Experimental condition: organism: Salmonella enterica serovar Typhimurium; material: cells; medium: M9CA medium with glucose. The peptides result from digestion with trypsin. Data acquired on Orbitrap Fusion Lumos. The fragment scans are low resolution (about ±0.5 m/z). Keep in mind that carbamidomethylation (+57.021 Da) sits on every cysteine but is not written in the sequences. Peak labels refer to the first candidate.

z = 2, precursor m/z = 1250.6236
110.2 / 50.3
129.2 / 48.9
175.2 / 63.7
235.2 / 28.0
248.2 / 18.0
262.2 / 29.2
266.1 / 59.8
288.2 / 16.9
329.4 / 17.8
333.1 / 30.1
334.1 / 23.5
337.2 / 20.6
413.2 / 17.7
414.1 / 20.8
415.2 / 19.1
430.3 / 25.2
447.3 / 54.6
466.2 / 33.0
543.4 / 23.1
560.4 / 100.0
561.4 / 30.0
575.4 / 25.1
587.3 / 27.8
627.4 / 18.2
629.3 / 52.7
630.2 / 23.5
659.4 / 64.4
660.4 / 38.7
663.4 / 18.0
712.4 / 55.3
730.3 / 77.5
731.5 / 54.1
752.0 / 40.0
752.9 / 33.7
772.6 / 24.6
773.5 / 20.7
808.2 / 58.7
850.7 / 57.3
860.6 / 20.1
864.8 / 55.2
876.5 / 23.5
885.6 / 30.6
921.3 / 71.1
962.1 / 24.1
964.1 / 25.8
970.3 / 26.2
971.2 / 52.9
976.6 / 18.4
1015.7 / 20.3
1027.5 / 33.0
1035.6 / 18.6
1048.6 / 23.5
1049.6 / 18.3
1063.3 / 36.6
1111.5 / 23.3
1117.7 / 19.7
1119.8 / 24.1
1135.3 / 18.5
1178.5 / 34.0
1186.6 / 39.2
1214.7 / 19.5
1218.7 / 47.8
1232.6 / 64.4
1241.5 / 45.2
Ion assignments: no ion series assigned
Peptide candidates: no reliable match